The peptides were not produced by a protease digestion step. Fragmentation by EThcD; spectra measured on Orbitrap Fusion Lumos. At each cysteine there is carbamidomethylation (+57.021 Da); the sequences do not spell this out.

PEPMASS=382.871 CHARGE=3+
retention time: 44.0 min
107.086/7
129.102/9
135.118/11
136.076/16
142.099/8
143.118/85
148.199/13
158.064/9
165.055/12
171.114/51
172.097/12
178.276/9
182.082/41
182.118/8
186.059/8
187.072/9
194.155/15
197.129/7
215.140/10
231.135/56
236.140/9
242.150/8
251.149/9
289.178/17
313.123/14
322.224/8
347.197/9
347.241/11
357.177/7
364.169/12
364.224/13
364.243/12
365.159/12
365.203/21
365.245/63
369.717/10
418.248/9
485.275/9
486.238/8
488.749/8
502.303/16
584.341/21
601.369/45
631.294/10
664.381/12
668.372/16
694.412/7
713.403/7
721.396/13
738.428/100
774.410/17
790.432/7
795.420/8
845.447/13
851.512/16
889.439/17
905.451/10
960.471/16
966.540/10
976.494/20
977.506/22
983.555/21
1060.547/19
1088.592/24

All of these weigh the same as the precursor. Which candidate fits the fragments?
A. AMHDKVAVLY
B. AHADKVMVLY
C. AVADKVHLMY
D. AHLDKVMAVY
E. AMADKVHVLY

Best fit: C

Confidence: 0.99
Peak labels:
m/z 136.076: Imm-Y
m/z 143.118: a2
m/z 171.114: b2
m/z 182.082: y1
m/z 187.072: AD internal
m/z 242.150: b3
m/z 251.149: HL internal
m/z 313.123: y2
m/z 357.177: b4
m/z 369.717: c7^2+
m/z 485.275: b5
m/z 488.749: y8^2+
m/z 502.303: c5
m/z 584.341: b6
m/z 601.369: c6
m/z 721.396: b7
m/z 738.428: c7
m/z 774.410: z6
m/z 790.432: y6
m/z 851.512: c8
m/z 889.439: z7
m/z 905.451: y7
m/z 960.471: z8
m/z 976.494: y8
m/z 977.506: y8 iso1
m/z 1060.547: z9+1